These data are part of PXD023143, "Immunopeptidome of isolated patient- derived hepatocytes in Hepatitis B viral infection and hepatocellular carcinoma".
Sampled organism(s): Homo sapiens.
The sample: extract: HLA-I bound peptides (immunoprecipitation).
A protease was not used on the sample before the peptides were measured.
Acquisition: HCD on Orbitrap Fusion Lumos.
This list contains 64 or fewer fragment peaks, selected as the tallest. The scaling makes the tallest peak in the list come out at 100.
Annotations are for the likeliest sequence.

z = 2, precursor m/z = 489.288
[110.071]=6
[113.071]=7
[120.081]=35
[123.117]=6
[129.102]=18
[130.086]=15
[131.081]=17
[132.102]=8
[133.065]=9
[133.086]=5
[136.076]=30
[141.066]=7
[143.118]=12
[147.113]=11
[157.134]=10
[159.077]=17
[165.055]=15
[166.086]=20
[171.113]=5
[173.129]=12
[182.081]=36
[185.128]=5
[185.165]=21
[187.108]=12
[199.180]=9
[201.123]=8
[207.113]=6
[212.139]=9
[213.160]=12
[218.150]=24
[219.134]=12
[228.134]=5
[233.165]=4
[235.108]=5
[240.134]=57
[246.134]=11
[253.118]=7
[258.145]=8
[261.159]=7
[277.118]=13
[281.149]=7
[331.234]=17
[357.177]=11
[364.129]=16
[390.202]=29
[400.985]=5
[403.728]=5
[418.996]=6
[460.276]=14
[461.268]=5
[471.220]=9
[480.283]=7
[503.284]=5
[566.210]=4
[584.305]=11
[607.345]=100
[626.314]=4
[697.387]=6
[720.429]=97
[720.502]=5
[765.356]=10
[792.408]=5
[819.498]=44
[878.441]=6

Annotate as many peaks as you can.
147.113 [y1 +K]; 218.150 [y2 +A]; 331.234 [y3 +I]; 460.276 [y4 +E]; 607.345 [y5 +F]; 720.429 [y6 +L]; 819.498 [y7 +V]; 159.077 [b2 +GT]; 258.145 [b3 +V]; 129.102 [y1-18]; 130.086 [y1-17]; 201.123 [y2-17]; 141.066 [b2-18]; 240.134 [b3-18]; 131.081 [a2]; 480.283 [parent-18^2]; 157.134 [internal IA-28]; 185.128 [internal IA]; 185.165 [internal VL-28]; 213.160 [internal VL]; 233.165 [internal LF-28]; 261.159 [internal LF]; 277.118 [internal FE]; 390.202 [internal LFE]; 503.284 [internal LFEI]; 120.081 [immonium F]

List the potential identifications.
GTVLFEIAK
Estimated confidence: near certain, 99%

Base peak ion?
That's y5 at m/z 607.345, in other words the last 5 residues (FEIAK), charge 1+.

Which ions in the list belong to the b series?
b2 and b3.

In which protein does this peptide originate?
Protein unc-119 homolog B (UNC119B, A6NIH7), residues 107 to 115.

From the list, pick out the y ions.
y1, y2, y3, y4, y5, y6 and y7.